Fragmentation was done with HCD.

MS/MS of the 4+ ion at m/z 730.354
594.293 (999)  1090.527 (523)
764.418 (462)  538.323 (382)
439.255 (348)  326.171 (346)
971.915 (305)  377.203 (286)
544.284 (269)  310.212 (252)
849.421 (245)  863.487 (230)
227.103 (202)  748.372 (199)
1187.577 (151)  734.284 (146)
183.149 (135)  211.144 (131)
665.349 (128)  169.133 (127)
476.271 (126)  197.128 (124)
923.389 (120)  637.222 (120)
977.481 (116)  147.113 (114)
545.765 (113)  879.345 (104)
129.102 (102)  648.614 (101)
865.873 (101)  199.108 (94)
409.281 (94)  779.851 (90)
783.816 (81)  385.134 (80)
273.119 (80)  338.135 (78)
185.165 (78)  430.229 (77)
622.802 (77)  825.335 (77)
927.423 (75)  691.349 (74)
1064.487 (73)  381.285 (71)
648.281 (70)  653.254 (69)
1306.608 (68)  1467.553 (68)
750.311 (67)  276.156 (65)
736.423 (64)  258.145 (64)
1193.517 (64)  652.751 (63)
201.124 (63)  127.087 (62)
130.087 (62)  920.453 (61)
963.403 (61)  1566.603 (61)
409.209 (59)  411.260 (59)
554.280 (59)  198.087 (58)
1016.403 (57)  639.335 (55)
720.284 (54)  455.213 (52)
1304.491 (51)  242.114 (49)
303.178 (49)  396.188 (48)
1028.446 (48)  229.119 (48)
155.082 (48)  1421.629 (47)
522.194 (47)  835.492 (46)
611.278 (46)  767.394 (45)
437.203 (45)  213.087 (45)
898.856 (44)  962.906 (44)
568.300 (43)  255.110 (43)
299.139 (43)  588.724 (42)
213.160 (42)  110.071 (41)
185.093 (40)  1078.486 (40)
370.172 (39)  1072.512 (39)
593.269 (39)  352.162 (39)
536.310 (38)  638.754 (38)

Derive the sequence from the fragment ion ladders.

At charge 4+, a precursor m/z of 730.354 gives a neutral mass of 2917.387 Da.

From the C-terminus, the y series, with water plus one proton (19.018) as its origin:
y1 147.113: +128.095 = K
y2 276.156: +129.043 = E
y3 377.203: +101.047 = T
y4 476.271: +99.068 = V
y5 639.335: +163.064 = Y
y6 767.394: +128.059 = Q
y7 927.423: +160.029 = C(+57.02)
y8 1064.487: +137.064 = H
y9 1193.517: +129.030 = E
y10 1306.608: +113.091 = L/I
y11 1421.629: +115.021 = D
Remaining mass between the last y ion and MH+: 1496.77 = residues not identified by this step

Start at 1.007 (a proton) and follow the b series from the N-terminus:
b2 197.128: +196.121 = maybe P + V; order not shown
b3 310.212: +113.084 = L/I
b4 409.281: +99.069 = V
b5 538.323: +129.042 = E
b7 764.418: +226.095 = maybe E + P; order not shown
b8 863.487: +99.069 = V

b 863.487 plus y 1421.629 differs from the neutral mass plus two protons by 634.29 = residues not identified by this step

These singly charged ions give only part of the sequence: (196.121 Da)LVE(226.095 Da)V(634.29 Da)DLEHC[+57.0215]QYVTEK. Each L may be isoleucine.

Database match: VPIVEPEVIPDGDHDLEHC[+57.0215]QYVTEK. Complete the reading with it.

196.121: VP, 196.121 by calculation
226.095: PE, 226.095 by calculation
634.29: IPDGDH, 634.271 by calculation
Peptide mass: 2917.380 Da (calculated).

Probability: 0.99
Fragment annotation:
110.071	imm H
129.102	y1-18
130.087	y1-17
147.113	y1
169.133	a2
197.128	b2
258.145	y2-18
276.156	y2
310.212	b3
326.171	VEP internal
377.203	y3
381.285	a4
385.134	PDGD internal
409.281	b4
439.255	PIVE internal
455.213	y7-18^2+
476.271	y4
522.194	PDGDH internal
536.310	PIVEP internal
538.323	b5
637.222	PDGDHD internal
639.335	y5
648.281	y16^3+
648.614	y16^3+ iso1
665.349	PIVEPE internal
736.423	a7
764.418	b7
767.394	y6
779.851	y12^2+
835.492	a8
863.487	b8
865.873	y14^2+
923.389	y15^2+
927.423	y7
962.906	y16-18^2+
963.403	y16-17^2+
971.915	y16^2+
1064.487	y8
1193.517	y9
1306.608	y10
1421.629	y11